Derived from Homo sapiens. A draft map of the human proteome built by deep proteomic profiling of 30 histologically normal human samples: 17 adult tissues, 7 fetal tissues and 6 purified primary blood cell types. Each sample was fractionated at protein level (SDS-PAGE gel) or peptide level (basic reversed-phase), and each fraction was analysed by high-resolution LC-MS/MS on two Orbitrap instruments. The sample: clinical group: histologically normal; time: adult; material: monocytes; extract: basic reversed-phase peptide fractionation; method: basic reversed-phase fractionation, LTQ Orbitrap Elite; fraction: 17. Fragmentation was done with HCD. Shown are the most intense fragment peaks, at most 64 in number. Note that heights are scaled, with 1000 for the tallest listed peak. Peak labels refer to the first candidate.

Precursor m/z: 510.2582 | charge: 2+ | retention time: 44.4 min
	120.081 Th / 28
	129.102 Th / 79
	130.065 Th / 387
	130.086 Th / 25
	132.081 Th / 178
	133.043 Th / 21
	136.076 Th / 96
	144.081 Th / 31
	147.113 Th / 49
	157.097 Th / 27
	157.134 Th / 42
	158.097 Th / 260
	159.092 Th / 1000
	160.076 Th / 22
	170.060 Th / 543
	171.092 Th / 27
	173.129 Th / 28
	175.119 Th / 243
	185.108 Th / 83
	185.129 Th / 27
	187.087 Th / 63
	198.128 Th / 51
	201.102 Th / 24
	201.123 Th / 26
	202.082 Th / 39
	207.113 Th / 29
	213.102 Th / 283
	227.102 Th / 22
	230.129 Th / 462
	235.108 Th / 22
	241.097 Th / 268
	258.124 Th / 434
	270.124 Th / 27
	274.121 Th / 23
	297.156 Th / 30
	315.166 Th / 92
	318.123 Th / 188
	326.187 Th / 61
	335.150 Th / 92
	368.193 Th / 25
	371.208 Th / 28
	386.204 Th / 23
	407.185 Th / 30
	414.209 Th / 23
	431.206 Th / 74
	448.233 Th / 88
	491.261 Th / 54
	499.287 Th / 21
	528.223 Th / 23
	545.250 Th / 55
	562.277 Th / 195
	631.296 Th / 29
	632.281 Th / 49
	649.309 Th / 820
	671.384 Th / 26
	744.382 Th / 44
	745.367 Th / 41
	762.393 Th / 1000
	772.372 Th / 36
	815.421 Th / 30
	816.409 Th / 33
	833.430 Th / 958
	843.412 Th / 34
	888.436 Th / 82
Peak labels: 175.119 = y1, 335.150 = y2, 448.233 = y3, 562.277 = y4, 649.309 = y5, 762.393 = y6, 833.430 = y7, 258.124 = b2, 371.208 = b3, 318.123 = y2-17, 431.206 = y3-17, 545.250 = y4-17, 631.296 = y5-18, 632.281 = y5-17, 744.382 = y6-18, 745.367 = y6-17, 815.421 = y7-18, 816.409 = y7-17, 230.129 = a2, 157.134 = int. AL-28, 173.129 = int. LS-28, 185.129 = int. AL, 201.123 = int. LS, 202.082 = int. SN, 274.121 = int. LC[Carbamidomethyl], 297.156 = int. LSN-18, 315.166 = int. LSN, 386.204 = int. ALSN, 133.043 = imm C(cam), 159.092 = imm W
Candidate: WALSNLC[Carbamidomethyl]R
ID confidence: high, 99%
Runners-up: -
Modifications: carbamidomethylation on C7
Formula: C44H70N14O12S
Mass error: +0.0 ppm
Explained intensity: 67%
Order taken from the database: none